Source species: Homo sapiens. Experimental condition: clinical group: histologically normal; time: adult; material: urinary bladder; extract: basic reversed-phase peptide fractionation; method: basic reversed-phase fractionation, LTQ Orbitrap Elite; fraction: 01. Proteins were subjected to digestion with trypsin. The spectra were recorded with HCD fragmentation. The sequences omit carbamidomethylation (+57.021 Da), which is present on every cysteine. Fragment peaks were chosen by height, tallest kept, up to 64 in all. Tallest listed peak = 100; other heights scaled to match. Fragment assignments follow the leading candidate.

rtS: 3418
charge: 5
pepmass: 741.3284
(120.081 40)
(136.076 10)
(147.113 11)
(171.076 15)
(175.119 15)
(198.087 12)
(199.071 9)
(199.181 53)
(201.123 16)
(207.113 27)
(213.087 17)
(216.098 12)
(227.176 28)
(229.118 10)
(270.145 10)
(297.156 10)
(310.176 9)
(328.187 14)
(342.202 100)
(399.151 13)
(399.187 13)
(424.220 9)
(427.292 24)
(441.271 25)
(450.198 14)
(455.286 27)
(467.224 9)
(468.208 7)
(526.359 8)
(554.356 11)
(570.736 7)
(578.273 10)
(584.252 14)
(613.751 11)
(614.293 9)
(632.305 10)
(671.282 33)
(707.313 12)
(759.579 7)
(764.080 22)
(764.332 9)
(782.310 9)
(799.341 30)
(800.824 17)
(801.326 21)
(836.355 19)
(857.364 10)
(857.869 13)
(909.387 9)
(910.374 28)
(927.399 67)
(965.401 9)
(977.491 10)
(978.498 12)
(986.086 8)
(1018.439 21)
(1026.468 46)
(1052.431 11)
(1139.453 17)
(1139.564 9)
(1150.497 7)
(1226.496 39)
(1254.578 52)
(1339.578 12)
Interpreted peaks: y1+ (175.12), y4+ (578.27), y5+ (707.31), y6+ (836.36), y7+ (965.40), y8+ (1052.43), y9+ (1139.45), y10+ (1226.50), y10++ (613.75), y11+ (1339.58), b2+ (216.10), b2-H2O+ (198.09), b2-NH3+ (199.07), b3-H2O+ (297.16), b4-NH3+ (399.19), b6-H2O+ (632.31), int(DLL) (342.20), int(PDAD) (399.15), imm(F) (120.08)
Peptide: QSVTSFPDADAFHHQVHDDDLLSSSEEECKDR selected as M+1
ID confidence: good, 90%
Explained intensity: 31%; Source protein: Emerin (EMD, P50402); Organism: Homo sapiens; Precursor neutral mass: 3701.606 Da (M+1 peak); Stretches of unproven order: Q1-S2, V3-L21, C29-D31